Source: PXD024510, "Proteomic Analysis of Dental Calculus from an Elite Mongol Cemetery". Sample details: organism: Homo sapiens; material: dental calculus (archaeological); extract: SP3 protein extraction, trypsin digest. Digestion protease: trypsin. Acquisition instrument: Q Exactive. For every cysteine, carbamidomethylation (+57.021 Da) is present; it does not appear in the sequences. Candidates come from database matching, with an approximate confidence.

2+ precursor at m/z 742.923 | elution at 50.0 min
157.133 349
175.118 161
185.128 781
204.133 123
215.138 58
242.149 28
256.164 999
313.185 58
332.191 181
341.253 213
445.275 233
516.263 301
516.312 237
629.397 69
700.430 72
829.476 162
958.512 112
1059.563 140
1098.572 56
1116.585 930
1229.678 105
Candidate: LAAIGTEEALALQGK, probability 0.99
Molecular formula: C65H113N17O22
Calculated monoisotopic mass: 1483.8246 Da
Backbone bonds with an ion: 12 of 14
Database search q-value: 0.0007
Residues whose order the peaks leave open: L1-A2, G14-K15
Fragment annotation:
157.133 349 a2
175.118 161 ?
185.128 781 b2
204.133 123 y2
215.138 58 ?
242.149 28 int. LQ
256.164 999 b3
313.185 58 int. ALQ
332.191 181 y3
341.253 213 ?
445.275 233 y4
516.263 301 ?
516.312 237 y5
629.397 69 y6
700.430 72 y7
829.476 162 y8
958.512 112 y9
1059.563 140 y10
1098.572 56 y11-H2O
1116.585 930 y11
1229.678 105 y12